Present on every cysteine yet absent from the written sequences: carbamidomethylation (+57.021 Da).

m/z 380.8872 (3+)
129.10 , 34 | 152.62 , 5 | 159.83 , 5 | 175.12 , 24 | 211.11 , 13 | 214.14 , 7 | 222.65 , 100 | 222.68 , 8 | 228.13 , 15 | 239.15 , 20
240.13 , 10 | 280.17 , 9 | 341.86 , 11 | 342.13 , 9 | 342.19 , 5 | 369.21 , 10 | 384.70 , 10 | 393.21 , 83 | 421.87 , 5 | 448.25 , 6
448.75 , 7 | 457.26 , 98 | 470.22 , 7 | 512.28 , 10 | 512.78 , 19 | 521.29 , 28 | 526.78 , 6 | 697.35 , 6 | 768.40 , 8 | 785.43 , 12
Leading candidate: VQKPEDLRR
Chance of being right: 0.99
Elemental formula: C48H85N17O15
Explained intensity: 80%
From protein: Zinc finger protein ZPR1 homolog (W03F9.1, O16999)
Protein positions: 84-92
Neutral mass: 1139.640 Da
Order not fixed by the main ion series: P4-E5, L7-R8
Annotation:
129.10 , 34 none | 152.62 , 5 none | 159.83 , 5 none | 175.12 , 24 y1 | 211.11 , 13 b2-NH3 | 214.14 , 7 y3-NH3^2+ | 222.65 , 100 y3^2+ | 222.68 , 8 none | 228.13 , 15 b2 | 239.15 , 20 none
240.13 , 10 none | 280.17 , 9 y4^2+ | 341.86 , 11 none | 342.13 , 9 int. PED | 342.19 , 5 none | 369.21 , 10 none | 384.70 , 10 y6-NH3^2+ | 393.21 , 83 y6^2+ | 421.87 , 5 none | 448.25 , 6 y7-H2O^2+
448.75 , 7 y7-NH3^2+ | 457.26 , 98 y7^2+ | 470.22 , 7 int. KPED | 512.28 , 10 y8-H2O^2+ | 512.78 , 19 y8-NH3^2+ | 521.29 , 28 y8^2+ | 526.78 , 6 none | 697.35 , 6 b6 | 768.40 , 8 y6-NH3 | 785.43 , 12 y6

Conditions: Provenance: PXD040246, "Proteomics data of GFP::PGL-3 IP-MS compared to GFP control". Source species: Caenorhabditis elegans. Conditions of this sample: material: embryos; treatment: heat stress (26 °C); extract: GFP-Trap immunoprecipitation. Digestion: trypsin. Data were collected with HCD fragmentation on Orbitrap Exploris 480.